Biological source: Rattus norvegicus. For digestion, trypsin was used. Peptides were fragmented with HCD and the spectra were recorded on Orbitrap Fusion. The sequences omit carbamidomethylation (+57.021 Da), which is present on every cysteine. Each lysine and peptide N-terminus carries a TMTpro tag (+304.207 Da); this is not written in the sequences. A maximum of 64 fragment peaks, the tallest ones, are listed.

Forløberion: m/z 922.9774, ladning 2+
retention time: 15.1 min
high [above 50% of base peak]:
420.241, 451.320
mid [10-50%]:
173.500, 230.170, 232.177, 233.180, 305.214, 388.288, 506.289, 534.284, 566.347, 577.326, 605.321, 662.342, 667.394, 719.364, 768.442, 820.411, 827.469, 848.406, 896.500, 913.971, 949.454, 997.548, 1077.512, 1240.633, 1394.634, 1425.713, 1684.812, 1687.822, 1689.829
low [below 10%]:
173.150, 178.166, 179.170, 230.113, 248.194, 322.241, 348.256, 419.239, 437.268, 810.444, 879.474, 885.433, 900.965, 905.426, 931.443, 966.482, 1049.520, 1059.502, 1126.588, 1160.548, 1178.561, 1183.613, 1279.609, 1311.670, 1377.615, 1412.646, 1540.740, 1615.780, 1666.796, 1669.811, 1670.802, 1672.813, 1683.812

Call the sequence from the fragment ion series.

The 2+ precursor ion, m/z 922.9774, has neutral mass 1843.940 Da.

y series, read from the C-terminus, beginning at water plus a proton (19.018):
y1 451.320: +432.302 = K(+304.21)
y2 566.347: +115.027 = D
y3 667.394: +101.047 = T
y4 768.442: +101.048 = T
y5 896.500: +128.058 = Q
y6 997.548: +101.048 = T
y7 1126.588: +129.040 = E
y8 1183.613: +57.025 = G
y9 1240.633: +57.020 = G
y10 1311.670: +71.037 = A
y11 1425.713: +114.043 = N
Delta mass, final y ion to intact peptide (MH+): 419.23 = D with the terminal +304.21

b series, N-terminal residue first, counted from a proton (1.007):
b1 420.241: +419.234 = D with the terminal +304.21
b2 534.284: +114.043 = N
b3 605.321: +71.037 = A
b4 662.342: +57.021 = G
b5 719.364: +57.022 = G
b6 848.406: +129.042 = E
b7 949.454: +101.048 = T
b8 1077.512: +128.058 = Q
b9 1178.561: +101.049 = T
b10 1279.609: +101.048 = T
b11 1394.634: +115.025 = D
Final b -> MH+ less water: 432.30 = K(+304.21)

We match the spectrum to DNAGGETQTTDK, calculated mass 1843.941 Da.

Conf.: 99%
Peak annotations: int TQ 230.113, whole tag 305.214, b1 420.241, y1 451.320, a2 506.289, b2 534.284, y2 566.347, a3 577.326, b3 605.321, b4 662.342, y3 667.394, b5 719.364, y4 768.442, a6 820.411, b6 848.406, y5-17 879.474, y5 896.500, precursor-18(2+) 913.971, b7-18 931.443, b7 949.454, y6 997.548, a8 1049.520, b8-18 1059.502, b8 1077.512, y7 1126.588, b9-18 1160.548, b9 1178.561, y8 1183.613, y9 1240.633, b10 1279.609, y10 1311.670, b11-17 1377.615, b11 1394.634, y11 1425.713